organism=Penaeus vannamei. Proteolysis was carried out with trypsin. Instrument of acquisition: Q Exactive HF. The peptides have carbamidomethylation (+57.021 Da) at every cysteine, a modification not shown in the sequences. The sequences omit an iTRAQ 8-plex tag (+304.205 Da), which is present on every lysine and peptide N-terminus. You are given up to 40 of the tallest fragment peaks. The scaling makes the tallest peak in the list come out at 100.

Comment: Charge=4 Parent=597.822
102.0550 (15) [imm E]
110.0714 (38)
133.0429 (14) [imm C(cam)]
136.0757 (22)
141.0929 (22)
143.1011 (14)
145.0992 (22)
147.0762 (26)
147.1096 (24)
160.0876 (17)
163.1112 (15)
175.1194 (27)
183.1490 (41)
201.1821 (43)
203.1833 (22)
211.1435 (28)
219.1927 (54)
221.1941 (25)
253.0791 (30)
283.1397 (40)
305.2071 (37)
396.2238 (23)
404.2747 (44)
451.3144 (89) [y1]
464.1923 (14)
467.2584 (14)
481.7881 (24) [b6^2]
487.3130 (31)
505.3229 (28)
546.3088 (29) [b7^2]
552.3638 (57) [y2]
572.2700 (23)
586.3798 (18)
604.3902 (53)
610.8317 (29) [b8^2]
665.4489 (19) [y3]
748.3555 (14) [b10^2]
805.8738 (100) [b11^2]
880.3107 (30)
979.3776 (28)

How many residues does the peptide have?
15 residues long.

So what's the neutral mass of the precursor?
With 1.00728 as the proton mass, (m/z − 1.00728) × 4 = 2387.259 Da.

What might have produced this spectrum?
RFTGPVEECDDILTK
P(correct): 99%

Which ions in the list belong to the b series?
b6, b7, b8, b10 and b11.

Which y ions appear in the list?
y1, y2 and y3.